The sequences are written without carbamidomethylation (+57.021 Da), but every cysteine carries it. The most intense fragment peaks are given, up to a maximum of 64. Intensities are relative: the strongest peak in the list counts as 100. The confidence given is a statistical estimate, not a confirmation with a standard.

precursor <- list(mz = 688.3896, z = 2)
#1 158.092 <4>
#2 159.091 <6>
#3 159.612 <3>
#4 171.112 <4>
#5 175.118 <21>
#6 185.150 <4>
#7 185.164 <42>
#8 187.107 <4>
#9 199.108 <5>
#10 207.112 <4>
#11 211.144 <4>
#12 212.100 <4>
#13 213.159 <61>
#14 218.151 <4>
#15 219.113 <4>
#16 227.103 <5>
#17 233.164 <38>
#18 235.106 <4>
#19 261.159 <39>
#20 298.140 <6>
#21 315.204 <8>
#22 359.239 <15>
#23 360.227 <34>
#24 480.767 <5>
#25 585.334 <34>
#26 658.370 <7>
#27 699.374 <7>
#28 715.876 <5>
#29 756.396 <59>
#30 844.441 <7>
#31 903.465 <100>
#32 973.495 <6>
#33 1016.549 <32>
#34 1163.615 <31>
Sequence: VLFLFGNPEAIR (0.99)
Matched intensity: 87%; Protein: Succinylglutamate desuccinylase (astE, O50177); Organism: Pseudomonas aeruginosa; Residues the ladder does not order: V1-L2, P8-E9, A10-I11
Matched peaks:
158.092 → y1-17
175.118 → y1
185.164 → a2
199.108 → internal-PE-28
212.100 → internal-NP
213.159 → b2
227.103 → internal-PE
233.164 → internal-LF-28
261.159 → internal-LF
298.140 → internal-PEA
359.239 → y3
360.227 → b3
585.334 → y5
699.374 → y6
756.396 → y7
903.465 → y8
1016.549 → y9
1163.615 → y10

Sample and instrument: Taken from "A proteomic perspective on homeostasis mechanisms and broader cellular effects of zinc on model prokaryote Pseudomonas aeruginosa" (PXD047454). Sample species: Pseudomonas aeruginosa PAO1. Experimental condition: material: cells; medium: M9 minimal medium; time: 16 h (mid-log phase). Protease for the digest: trypsin. Instrument | Q Exactive.